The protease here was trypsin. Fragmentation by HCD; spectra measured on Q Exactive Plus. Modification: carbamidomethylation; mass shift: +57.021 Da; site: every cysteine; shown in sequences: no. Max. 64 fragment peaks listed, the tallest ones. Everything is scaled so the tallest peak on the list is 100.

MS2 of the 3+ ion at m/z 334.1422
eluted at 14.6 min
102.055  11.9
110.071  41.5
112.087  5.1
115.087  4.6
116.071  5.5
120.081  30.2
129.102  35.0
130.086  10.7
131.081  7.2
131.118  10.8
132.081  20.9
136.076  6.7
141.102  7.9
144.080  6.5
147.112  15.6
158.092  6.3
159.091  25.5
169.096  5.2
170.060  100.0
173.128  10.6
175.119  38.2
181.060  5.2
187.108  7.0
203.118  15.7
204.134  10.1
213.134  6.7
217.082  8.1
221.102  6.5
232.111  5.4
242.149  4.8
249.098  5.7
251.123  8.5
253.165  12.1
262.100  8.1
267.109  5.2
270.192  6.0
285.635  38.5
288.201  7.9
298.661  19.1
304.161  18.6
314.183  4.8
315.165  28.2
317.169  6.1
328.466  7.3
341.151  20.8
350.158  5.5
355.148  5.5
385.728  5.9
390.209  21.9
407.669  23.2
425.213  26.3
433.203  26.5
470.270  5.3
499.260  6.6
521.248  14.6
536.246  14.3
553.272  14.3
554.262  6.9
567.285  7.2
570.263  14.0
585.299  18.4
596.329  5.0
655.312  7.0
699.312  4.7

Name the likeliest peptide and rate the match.
WDEHEER, confident

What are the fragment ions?
110.071 is immonium H, 285.635 is y4++, 175.119 is y1, 433.203 is y3, 159.091 is immonium W, 407.669 is y6++, 341.151 is y5-H2O++, 304.161 is y2, 570.263 is y4, 102.055 is immonium E, 328.466 is parent-NH3+++, 158.092 is y1-NH3, 350.158 is y5++, 112.087 is immonium R-NH3, 699.312 is y5

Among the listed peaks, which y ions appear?
y1, y2, y3, y4, y5 and y6.

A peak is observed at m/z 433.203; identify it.
The signal at m/z 433.203 is annotated y3: the last 3 residues (EER), charge 1+.

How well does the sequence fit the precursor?
From the calculated m/z, 334.1422, an error of +0.1 ppm follows.

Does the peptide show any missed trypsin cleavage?
No, none.